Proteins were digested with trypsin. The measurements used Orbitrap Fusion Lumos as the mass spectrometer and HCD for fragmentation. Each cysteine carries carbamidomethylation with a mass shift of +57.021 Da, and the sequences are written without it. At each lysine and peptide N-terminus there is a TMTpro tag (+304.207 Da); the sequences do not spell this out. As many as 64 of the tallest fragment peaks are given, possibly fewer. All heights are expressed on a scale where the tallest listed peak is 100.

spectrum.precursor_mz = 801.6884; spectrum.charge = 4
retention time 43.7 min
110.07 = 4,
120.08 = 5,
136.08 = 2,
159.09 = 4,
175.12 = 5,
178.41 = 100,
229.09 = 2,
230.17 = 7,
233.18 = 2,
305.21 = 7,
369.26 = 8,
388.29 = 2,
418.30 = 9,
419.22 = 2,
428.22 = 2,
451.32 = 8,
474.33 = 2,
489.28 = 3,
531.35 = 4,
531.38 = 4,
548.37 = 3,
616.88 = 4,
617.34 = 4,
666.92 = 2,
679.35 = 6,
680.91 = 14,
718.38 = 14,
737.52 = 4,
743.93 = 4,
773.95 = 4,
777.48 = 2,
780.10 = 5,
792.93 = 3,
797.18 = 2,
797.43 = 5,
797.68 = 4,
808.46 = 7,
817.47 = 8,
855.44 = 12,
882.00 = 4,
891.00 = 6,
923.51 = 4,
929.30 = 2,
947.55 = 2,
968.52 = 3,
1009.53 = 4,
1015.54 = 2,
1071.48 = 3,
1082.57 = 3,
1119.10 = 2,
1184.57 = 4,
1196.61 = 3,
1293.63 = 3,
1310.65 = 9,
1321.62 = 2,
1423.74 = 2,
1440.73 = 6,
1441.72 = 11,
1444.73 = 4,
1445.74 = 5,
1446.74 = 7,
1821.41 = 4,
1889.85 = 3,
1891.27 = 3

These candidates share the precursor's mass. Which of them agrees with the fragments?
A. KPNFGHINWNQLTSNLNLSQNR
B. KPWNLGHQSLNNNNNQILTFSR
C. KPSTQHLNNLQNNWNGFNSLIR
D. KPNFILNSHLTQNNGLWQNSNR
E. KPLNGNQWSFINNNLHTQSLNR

E

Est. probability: 0.99
Fragment matches:
* 175.12 = y1
* 489.28 = y4
* 617.34 = y5
* 718.38 = y6
* 855.44 = y7
* 428.22 = y7 2+
* 968.52 = y8
* 1082.57 = y9
* 1196.61 = y10
* 1310.65 = y11
* 1423.74 = y12
* 737.52 = b1
* 369.26 = b1 2+
* 474.33 = b3 2+
* 531.35 = b4 2+
* 616.88 = b6 2+
* 680.91 = b7 2+
* 773.95 = b8 2+
* 817.47 = b9 2+
* 891.00 = b10 2+
* 947.55 = b11 2+
* 419.22 = y7-H2O 2+
* 1293.63 = y11-NH3
* 808.46 = b9-H2O 2+
* 882.00 = b10-H2O 2+
* 797.18 = precursor-H2O 4+
* 797.43 = precursor-NH3 4+
* 110.07 = imm(H)
* 120.08 = imm(F)
* 159.09 = imm(W)
* 305.21 = cleaved tag
* 797.68 = precursor-NH3 4+ isotope